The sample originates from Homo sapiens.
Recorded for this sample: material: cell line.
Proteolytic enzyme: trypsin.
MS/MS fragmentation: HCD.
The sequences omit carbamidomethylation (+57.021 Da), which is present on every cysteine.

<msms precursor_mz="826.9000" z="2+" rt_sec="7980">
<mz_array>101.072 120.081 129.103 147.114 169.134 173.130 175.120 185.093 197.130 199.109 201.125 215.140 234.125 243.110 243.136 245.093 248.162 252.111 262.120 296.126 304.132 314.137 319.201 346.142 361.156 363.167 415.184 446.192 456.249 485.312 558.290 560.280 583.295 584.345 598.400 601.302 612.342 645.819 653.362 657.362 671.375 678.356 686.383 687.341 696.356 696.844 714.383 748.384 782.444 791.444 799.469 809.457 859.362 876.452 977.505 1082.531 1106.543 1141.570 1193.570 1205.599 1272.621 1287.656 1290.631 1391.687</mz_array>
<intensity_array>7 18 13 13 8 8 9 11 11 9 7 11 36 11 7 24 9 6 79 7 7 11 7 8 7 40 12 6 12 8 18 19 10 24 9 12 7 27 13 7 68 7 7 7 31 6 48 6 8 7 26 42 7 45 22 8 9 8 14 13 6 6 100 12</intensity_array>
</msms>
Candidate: NFTPSETPTMDIATK (99%)
Modifications: none | Chemical formula: C71H113N17O26S | Mass error: +5.5 ppm | Source protein: Mucin-20 (MUC20, Q8N307) | Protein's organism: Homo sapiens | Order not fixed by the main ion series: N1-F2, P8-T9, M10-I12
Fragment matches:
- imm(F), 120.081
- y(1)-18, 129.103
- y(1), 147.114
- internal-PS, 185.093
- internal-TP, 199.109
- a(2), 234.125
- b(2)-17, 245.093
- y(2), 248.162
- b(2), 262.120
- internal-PSE-18, 296.126
- internal-PSE, 314.137
- y(3), 319.201
- b(3)-17, 346.142
- b(3), 363.167
- internal-TPSE, 415.184
- y(12)^2, 645.819
- y(6), 678.356
- y(13)-18^2, 687.341
- y(13)^2, 696.356
- y(8), 876.452
- y(9), 977.505
- y(10), 1106.543
- y(11), 1193.570
- y(12)-18, 1272.621
- y(12), 1290.631
- y(13), 1391.687